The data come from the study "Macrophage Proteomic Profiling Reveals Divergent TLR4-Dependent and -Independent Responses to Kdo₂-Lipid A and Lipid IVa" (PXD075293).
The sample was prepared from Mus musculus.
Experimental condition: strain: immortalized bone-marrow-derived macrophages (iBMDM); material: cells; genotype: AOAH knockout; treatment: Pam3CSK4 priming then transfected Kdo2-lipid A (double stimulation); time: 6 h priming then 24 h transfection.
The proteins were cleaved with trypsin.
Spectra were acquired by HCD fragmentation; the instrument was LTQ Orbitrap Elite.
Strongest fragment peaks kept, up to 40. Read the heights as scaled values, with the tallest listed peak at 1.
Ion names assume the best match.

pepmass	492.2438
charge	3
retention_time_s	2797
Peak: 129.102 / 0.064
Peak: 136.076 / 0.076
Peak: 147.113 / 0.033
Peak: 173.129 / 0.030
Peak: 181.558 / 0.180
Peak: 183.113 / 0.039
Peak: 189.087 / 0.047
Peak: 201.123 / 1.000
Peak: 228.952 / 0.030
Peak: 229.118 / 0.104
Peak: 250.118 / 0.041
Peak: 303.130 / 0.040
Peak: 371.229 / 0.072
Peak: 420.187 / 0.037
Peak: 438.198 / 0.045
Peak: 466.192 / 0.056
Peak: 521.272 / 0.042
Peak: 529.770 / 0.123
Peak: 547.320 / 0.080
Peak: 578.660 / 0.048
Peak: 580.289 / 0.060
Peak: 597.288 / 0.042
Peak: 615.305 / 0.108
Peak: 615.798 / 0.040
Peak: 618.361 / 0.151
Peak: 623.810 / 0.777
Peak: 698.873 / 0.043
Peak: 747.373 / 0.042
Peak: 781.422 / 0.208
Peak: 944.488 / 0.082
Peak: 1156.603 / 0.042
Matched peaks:
147.113  y1
547.320  y4
618.361  y5
781.422  y6
944.488  y7
529.770  y8²⁺
580.289  y9²⁺
623.810  y10²⁺
229.118  b2
129.102  y1-H2O
615.305  y10-NH3²⁺
201.123  a2
189.087  internal-ST
303.130  internal-STN
466.192  internal-STNY
136.076  imm Y
Candidates:
* DISTNYYASQK(+57.02)K | 70%